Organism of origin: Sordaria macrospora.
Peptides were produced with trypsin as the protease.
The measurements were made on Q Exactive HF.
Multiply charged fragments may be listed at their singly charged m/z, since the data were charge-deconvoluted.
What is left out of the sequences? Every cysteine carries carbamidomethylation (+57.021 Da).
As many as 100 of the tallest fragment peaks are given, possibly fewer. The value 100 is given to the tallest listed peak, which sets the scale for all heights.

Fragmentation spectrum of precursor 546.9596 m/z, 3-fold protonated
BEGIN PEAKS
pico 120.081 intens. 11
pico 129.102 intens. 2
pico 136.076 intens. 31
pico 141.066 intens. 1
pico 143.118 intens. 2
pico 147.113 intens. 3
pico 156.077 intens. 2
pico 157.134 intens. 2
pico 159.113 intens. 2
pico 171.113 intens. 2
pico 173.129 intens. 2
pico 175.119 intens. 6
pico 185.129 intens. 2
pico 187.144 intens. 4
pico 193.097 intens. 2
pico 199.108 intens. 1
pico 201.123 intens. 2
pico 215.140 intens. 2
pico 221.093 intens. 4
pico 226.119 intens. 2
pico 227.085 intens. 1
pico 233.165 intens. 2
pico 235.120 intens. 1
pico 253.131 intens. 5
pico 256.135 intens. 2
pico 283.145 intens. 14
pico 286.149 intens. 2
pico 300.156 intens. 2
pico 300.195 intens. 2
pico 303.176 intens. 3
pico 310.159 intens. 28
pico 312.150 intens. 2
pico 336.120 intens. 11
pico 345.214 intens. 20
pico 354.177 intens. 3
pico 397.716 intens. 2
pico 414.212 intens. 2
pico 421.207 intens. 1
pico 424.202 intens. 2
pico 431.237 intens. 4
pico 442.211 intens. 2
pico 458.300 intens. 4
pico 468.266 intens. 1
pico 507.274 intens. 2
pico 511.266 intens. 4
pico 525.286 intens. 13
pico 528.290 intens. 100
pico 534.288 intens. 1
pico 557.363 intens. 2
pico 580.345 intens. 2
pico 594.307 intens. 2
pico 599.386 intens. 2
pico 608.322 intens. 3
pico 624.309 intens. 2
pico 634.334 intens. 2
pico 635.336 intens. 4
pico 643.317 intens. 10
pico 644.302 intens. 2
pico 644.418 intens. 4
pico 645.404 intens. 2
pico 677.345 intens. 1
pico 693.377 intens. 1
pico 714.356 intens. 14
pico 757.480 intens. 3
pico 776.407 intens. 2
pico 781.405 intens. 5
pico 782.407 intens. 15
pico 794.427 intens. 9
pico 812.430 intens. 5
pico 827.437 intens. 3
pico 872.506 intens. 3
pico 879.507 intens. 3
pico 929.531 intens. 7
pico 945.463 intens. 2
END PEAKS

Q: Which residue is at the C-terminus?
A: Arginine, written R.

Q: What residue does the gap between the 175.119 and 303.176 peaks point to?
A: The residue mass of glutamine (Q) is 128.059, which matches the gap of 128.057.

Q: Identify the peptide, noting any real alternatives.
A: GLK[+226.0776]SVTLADPQQR (good)

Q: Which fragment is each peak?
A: a2 143.118, int(LA-CO) 157.134, b2 171.113, int(VT-CO) 173.129, y1 175.119, int(LA) 185.129, int(TL-CO) 187.144, int(VT) 201.123, int(TL) 215.140, int(PQ) 226.119, y4-NH3(2+) 256.135, y2-NH3 286.149, int(LAD) 300.156, y2 303.176, int(PQQ) 354.177, b6-H2O(2+) 397.716, y3-NH3 414.212, int(K[+226.0776]S-H2O) 424.202, y3 431.237, int(K[+226.0776]S) 442.211, int(LK[+226.0776]) 468.266, b3-H2O 507.274, y4-NH3 511.266, b3 525.286, y4 528.290, b4-H2O 594.307, y5 643.317, b5-H2O 693.377, y6 714.356, b6-H2O 794.427, b6 812.430, y7 827.437

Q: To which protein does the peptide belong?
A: Uncharacterized protein (SMACR_06411, A0A8S8ZEP7), residues 133 to 145.

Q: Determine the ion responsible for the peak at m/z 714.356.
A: m/z 714.356 is due to y6, that is, the last 6 residues (ADPQQR), charge 1+.

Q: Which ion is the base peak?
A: mz=528.290; ion=y4; description=the last 4 residues (PQQR), charge 1+

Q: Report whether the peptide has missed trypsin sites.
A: None present.